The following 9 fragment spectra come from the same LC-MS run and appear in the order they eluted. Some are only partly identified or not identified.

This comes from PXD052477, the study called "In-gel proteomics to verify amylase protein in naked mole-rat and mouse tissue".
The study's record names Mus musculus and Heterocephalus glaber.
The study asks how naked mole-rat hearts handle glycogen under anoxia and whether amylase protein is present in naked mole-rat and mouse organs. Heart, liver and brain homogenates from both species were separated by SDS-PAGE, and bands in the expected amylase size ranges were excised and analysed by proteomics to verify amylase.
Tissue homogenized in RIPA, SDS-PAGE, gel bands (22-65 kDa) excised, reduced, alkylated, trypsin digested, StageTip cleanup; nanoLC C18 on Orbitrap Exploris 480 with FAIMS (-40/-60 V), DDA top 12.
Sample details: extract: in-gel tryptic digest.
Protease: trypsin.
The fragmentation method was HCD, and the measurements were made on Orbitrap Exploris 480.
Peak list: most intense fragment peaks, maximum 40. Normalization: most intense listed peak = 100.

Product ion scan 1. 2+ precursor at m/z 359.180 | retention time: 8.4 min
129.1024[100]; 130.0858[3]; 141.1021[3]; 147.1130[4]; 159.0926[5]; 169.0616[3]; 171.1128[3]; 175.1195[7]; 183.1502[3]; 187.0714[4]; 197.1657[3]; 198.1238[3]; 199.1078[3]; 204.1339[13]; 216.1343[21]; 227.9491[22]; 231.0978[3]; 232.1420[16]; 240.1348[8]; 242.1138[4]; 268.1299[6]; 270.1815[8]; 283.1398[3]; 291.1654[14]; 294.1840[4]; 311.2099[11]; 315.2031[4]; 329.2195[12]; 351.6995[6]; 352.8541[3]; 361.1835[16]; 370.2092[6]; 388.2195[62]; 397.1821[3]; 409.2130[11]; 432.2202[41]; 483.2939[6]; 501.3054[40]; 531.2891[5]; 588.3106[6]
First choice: EGVAEGR (0.98)
Share of listed intensity explained: 21%
Explained peaks: 175.1195 (y1), 232.1420 (y2), 361.1835 (y3), 432.2202 (y4), 531.2891 (y5), 588.3106 (y6), 187.0714 (b2), 169.0616 (b2-H2O), 268.1299 (b3-H2O)

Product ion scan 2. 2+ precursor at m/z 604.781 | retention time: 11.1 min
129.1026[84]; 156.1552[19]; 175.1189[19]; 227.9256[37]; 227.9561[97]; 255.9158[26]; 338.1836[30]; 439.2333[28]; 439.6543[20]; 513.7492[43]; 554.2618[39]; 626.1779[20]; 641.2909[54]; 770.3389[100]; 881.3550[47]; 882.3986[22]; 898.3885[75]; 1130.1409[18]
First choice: [Gln->pyro-Glu]-QAKQESSEYR (0.99)
Share of listed intensity explained: 56% | Protein match: Vimentin (Vim, E3VX82)
Explained peaks: 175.1189 (y1), 338.1836 (y2), 554.2618 (y4), 641.2909 (y5), 770.3389 (y6), 898.3885 (y7), 513.7492 (y8^2), 439.2333 (b4), 881.3550 (y7-NH3)

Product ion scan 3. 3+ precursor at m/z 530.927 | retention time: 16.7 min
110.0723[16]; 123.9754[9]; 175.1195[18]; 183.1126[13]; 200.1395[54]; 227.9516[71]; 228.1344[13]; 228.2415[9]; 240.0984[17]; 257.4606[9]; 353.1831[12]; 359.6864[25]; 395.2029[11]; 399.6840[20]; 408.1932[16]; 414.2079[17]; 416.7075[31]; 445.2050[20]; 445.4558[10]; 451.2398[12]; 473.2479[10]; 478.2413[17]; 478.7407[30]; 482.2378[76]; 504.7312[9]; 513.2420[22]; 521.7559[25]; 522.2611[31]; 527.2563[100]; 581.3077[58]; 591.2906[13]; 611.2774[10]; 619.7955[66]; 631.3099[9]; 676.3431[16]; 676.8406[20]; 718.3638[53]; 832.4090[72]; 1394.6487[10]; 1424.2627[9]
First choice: [Gln->pyro-Glu]-QQLGQPEHTERER (0.98)
Share of listed intensity explained: 29%
Explained peaks: 175.1195 (y1), 414.2079 (y6^2), 527.2563 (y8^2), 591.2906 (y9^2), 619.7955 (y10^2), 676.3431 (y11^2), 240.0984 (b2), 353.1831 (b3), 611.2774 (y10-NH3^2), 110.0723 (H immonium), 676.8406 (y11^2+i)
Probably co-isolated: NLNHVSYGR/2 at m/z 530.27, with 228.1344 (b2), 395.2029 (y3), 482.2378 (y4), 581.3077 (y5), 718.3638 (y6), 832.4090 (y7)

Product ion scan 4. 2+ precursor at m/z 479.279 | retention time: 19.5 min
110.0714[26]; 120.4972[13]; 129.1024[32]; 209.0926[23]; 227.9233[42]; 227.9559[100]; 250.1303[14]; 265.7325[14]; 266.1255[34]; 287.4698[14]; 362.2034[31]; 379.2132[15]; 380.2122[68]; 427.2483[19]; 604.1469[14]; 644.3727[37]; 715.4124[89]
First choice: none found

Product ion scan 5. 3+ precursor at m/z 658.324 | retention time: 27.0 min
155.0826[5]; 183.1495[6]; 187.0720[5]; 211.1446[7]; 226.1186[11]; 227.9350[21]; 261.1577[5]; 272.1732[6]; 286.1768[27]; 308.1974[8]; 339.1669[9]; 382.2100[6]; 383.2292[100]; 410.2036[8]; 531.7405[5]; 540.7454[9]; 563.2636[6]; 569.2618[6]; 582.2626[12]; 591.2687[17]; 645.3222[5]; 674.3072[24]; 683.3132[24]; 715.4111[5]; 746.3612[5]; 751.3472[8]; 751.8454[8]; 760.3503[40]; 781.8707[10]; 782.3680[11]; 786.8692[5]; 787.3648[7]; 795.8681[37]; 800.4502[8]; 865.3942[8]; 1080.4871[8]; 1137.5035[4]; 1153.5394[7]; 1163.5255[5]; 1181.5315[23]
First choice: not identified

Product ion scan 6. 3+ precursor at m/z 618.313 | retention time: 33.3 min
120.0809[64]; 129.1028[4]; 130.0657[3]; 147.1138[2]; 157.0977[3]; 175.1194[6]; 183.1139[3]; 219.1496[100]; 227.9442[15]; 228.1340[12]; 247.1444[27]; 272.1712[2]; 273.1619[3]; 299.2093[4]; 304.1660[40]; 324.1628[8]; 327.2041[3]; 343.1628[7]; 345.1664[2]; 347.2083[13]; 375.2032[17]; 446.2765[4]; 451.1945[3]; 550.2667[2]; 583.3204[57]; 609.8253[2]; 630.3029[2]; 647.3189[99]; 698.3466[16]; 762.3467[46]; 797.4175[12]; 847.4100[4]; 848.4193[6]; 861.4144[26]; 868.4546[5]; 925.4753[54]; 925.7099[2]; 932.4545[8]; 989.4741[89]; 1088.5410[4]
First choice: no reliable match
Some peaks fit a peptide that may have been co-isolated: FVGAVDPVM[Oxidation]ER/2 at m/z 618.31, with 175.1194 (y1), 247.1444 (b2), 304.1660 (b3), 375.2032 (b4), 451.1945 (y3), 550.2667 (y4), 647.3189 (y5), 762.3467 (y6), 861.4144 (y7), 932.4545 (b9), 989.4741 (y9), 1088.5410 (y10)

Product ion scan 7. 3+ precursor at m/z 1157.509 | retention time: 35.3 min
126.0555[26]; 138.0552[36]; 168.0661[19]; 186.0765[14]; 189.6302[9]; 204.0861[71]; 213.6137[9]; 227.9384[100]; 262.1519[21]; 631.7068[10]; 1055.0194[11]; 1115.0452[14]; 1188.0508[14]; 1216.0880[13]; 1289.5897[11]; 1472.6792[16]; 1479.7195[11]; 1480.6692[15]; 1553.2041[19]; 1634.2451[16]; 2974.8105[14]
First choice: unidentified

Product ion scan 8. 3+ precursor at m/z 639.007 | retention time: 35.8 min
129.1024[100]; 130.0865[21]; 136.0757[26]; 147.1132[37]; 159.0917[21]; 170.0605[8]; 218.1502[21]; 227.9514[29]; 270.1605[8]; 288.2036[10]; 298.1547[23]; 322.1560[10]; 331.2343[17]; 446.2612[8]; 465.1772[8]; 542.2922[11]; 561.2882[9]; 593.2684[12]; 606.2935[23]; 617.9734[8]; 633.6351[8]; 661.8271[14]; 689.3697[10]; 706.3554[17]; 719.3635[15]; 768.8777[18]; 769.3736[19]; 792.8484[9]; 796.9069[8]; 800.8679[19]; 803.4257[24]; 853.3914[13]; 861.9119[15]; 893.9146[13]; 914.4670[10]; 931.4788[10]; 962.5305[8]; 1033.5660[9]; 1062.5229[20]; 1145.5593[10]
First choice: VKPQPPLSDAYLSGM[Oxidation]PAK (0.90)
Share of listed intensity explained: 38%
Explained peaks: 147.1132 (y1), 218.1502 (y2), 606.2935 (y6), 962.5305 (b9), 1033.5660 (b10), 129.1024 (y1-H2O), 130.0865 (y1-NH3), 542.2922 (y6-CH4SO), 136.0757 (Y immonium)
Probably co-isolated: KWYDLM[Oxidation]MQNKDDLAK/3 at m/z 638.98, with 331.2343 (y3), 446.2612 (y4), 561.2882 (y5), 593.2684 (b4), 706.3554 (b5), 803.4257 (y7), 853.3914 (b6), 931.4788 (y8), 1062.5229 (y9)

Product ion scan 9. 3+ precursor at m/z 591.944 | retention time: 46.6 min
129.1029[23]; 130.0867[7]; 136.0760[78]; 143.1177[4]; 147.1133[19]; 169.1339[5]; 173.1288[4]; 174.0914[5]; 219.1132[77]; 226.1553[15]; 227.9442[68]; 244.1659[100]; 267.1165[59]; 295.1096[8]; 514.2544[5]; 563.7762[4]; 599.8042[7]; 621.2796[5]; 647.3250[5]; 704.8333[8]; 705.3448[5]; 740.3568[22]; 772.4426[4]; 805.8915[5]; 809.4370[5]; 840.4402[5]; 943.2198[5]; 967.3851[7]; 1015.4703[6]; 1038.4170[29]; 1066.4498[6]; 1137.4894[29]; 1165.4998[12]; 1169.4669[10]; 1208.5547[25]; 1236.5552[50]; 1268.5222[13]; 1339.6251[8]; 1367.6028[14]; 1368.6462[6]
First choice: unidentified